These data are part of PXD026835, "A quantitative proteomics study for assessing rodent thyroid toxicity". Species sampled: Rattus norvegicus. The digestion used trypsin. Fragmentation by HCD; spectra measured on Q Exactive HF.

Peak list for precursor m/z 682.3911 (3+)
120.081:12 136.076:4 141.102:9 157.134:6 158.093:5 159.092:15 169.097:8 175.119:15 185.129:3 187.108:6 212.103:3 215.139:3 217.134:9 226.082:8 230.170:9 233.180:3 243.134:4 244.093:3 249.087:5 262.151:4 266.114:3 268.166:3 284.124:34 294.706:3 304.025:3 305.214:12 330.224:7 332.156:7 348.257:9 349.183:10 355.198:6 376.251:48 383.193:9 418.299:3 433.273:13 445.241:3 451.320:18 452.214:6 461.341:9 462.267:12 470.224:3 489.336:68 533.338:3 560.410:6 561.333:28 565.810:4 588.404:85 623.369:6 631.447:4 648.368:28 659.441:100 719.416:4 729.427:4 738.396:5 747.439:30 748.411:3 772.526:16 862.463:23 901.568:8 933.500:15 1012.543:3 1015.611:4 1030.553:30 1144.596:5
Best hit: (tmtpro)-AIVAIENPADVSVISSR (firm)
Mods: a TMTpro tag on the N-terminus
Formula: C83[13C]7H154N22[15N]2O29
Precursor error: +1.3 ppm
Share of listed intensity explained: 82%
Precursor neutral mass: 2044.151 Da
Order taken from the database: none
What each peak is: y1 (175.119); y2 (262.151); y3 (349.183); y4 (462.267); y5 (561.333); y6 (648.368); y7 (747.439); y8 (862.463); y9 (933.500); y10 (1030.553); y11 (1144.596); b1 (376.251); b2 (489.336); b3 (588.404); b4 (659.441); b5 (772.526); b6 (901.568); b7 (1015.611); y1-NH3 (158.093); y3-NH3 (332.156); y4-NH3 (445.241); y7-H2O (729.427); y10-H2O (1012.543); a1 (348.257); a2 (461.341); a3 (560.410); a4 (631.447); internal PA-CO (141.102); internal AI-CO (157.134); internal PA (169.097); internal AI (185.129); internal VS (187.108); internal NP (212.103); internal IE-CO (215.139); internal EN-H2O (226.082); internal IE (243.134); internal EN (244.093); internal PAD (284.124); internal PADV (383.193); internal PADVS (470.224); whole tag (305.214)